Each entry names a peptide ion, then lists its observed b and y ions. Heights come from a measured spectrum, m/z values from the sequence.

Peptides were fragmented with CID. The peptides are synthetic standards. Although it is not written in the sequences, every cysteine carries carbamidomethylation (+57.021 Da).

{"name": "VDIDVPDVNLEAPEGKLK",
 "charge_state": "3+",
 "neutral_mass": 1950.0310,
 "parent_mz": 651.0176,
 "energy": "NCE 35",
 "peak_mz": [868.975, 812.433, 705.385, 754.920, 926.489, 542.282, 443.214, 215.103, 328.187, 599.346, 871.488, 574.356, 639.335, 671.409, 445.313, 742.446, 549.811, 371.727, 656.859, 984.572, 853.430, 1098.615, 336.208, 436.248, 1080.557, 967.473, 846.428, 492.790, 1197.684, 260.197, 388.292, 1209.600, 902.970, 1280.637, 1409.763, 1312.711, 223.160, 287.682],
 "intensity": [999, 976, 859, 329, 235, 197, 102, 61, 58, 33, 17, 17, 13, 12, 9, 7, 7, 5, 4, 4, 4, 3, 3, 3, 2, 2, 2, 1, 1, 1, 1, 1, 1, 1, 1, 1, 1, 1],
 "assignment": ["y16^2", "y15^2", "y13^2", "y14^2", "y17^2", "b5", "b4", "b2", "b3", "y11^2", "y8", "y5", "b6", "y6", "y4", "y7", "y10^2", "y7^2", "y12^2", "y9", "b8", "y10", "y6^2", "y8^2", "b10", "b9", "b16^2", "y9^2", "y11", "y2", "y3", "b11", "b17^2", "b12", "y13", "y12", "y4^2", "y5^2"]}

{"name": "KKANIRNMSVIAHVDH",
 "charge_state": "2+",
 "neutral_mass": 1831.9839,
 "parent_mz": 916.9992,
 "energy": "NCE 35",
 "peak_mz": [839.464, 781.951, 732.417, 1255.730, 1326.767, 1142.646, 852.952, 578.268, 1463.826, 507.231, 691.352, 788.904, 1562.895, 790.421, 877.453, 663.887, 825.505, 370.172, 711.462, 1677.922, 956.546, 753.386, 271.104, 1043.578, 1122.536, 1008.493, 1278.637, 555.361, 1576.801, 628.369, 696.364, 442.277, 1391.721, 1505.764, 439.230, 328.234, 561.772, 504.750, 478.777, 522.293],
 "intensity": [999, 231, 85, 69, 64, 41, 40, 30, 27, 26, 25, 24, 19, 19, 17, 17, 17, 15, 14, 13, 10, 7, 6, 5, 5, 5, 5, 4, 3, 3, 2, 2, 2, 1, 1, 1, 1, 1, 1, 1],
 "assignment": ["b15^2", "b14^2", "b13^2", "b11", "b12", "b10", "y15^2", "y5", "b13", "y4", "y6", "y14^2", "b14", "y7", "y8", "b12^2", "b7", "y3", "b6", "b15", "b8", "y13^2", "y2", "b9", "y10", "y9", "y11", "b5", "y14", "b11^2", "y12^2", "b4", "y12", "y13", "y8^2", "b3", "y10^2", "y9^2", "b8^2", "b9^2"]}

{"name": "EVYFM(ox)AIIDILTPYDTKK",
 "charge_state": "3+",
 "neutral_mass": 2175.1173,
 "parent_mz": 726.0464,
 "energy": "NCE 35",
 "peak_mz": [710.408, 654.346, 426.727, 653.866, 852.446, 376.203, 376.255, 751.398, 597.324, 965.530, 1306.725, 539.811, 1193.641, 229.118, 483.269, 757.323, 983.491, 870.407, 1078.614, 491.282, 686.285, 392.182, 1098.518, 1211.602, 1324.686, 275.208, 1425.733, 246.145, 1419.809, 327.676, 1490.846],
 "intensity": [999, 938, 615, 518, 386, 282, 282, 256, 213, 178, 117, 110, 105, 82, 75, 60, 54, 34, 32, 28, 28, 26, 16, 9, 5, 5, 3, 2, 1, 1, 1],
 "assignment": ["y12^2", "y5", "y7^2", "y11^2", "y7", "y6^2", "y3", "y6", "y10^2", "y8", "y11", "y9^2", "y10", "b2", "y8^2", "b6", "b8", "b7", "y9", "y4", "b5", "b3", "b9", "b10", "b11", "y2", "b12", "y4^2", "y12", "y5^2", "y13"]}

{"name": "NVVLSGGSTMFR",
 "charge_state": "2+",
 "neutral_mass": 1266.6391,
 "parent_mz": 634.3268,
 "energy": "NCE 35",
 "peak_mz": [842.383, 955.467, 1054.535, 755.350, 313.187, 698.329, 426.271, 513.303, 527.771, 214.119, 322.187, 554.276, 453.228, 946.466, 641.308, 570.325, 714.378, 815.426, 1093.535, 577.305, 478.237, 627.346, 421.695, 1153.603, 378.179],
 "intensity": [999, 914, 738, 714, 511, 285, 282, 260, 257, 180, 176, 138, 116, 112, 100, 95, 89, 68, 61, 36, 29, 23, 13, 3, 2],
 "assignment": ["y8", "y9", "y10", "y7", "b3", "y6", "b4", "b5", "y10^2", "b2", "y2", "y4", "y3", "b10", "y5", "b6", "b8", "b9", "b11", "y11^2", "y9^2", "b7", "y8^2", "y11", "y7^2"]}

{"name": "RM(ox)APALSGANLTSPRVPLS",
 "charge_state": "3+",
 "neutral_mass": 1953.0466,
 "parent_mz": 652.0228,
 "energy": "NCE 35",
 "peak_mz": [819.941, 549.790, 668.409, 600.314, 856.489, 755.441, 643.830, 316.187, 925.009, 493.248, 770.407, 428.748, 606.341, 542.311, 868.467, 485.290, 543.271, 871.445, 415.255, 985.488, 743.387, 577.830, 571.356, 1083.616, 692.356, 1098.572, 800.408, 899.480, 436.226, 372.197, 969.573, 656.355, 790.444, 375.181, 328.681, 1199.620, 472.234, 219.134, 1286.652, 272.139, 286.182, 1154.653],
 "intensity": [999, 848, 454, 434, 426, 388, 310, 186, 118, 114, 95, 93, 64, 57, 57, 56, 49, 47, 38, 38, 34, 33, 33, 31, 30, 28, 26, 24, 23, 14, 14, 12, 11, 10, 8, 7, 5, 4, 3, 3, 2, 2],
 "assignment": ["b16^2", "b11^2", "y6", "b12^2", "y8", "y7", "b13^2", "y3", "b18^2", "b10^2", "b15^2", "y8^2", "y12^2", "y10^2", "b17^2", "y9^2", "b5", "b9", "y4", "b10", "b7", "y11^2", "y5", "y10", "b14^2", "b11", "b8", "y18^2", "b9^2", "b7^2", "y9", "b6", "y16^2", "b3", "b6^2", "b12", "b4", "y2", "b13", "b5^2", "y5^2", "y11"]}

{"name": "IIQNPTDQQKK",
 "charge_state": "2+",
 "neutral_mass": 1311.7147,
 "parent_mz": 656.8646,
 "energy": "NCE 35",
 "peak_mz": [844.452, 958.495, 600.323, 543.781, 531.325, 782.404, 355.234, 1086.554, 469.277, 227.175, 747.400, 479.751, 1166.616, 646.352, 422.730, 1038.521, 583.812, 275.208, 403.266, 910.463, 566.330, 667.377, 1199.638, 374.203],
 "intensity": [999, 759, 452, 412, 361, 246, 192, 190, 150, 110, 81, 65, 60, 60, 53, 44, 39, 30, 30, 25, 19, 14, 7, 2],
 "assignment": ["y7", "y8", "y10^2", "y9^2", "y4", "b7", "b3", "y9", "b4", "b2", "y6", "y8^2", "b10", "y5", "y7^2", "b9", "b10^2", "y2", "y3", "b8", "b5", "b6", "y10", "y6^2"]}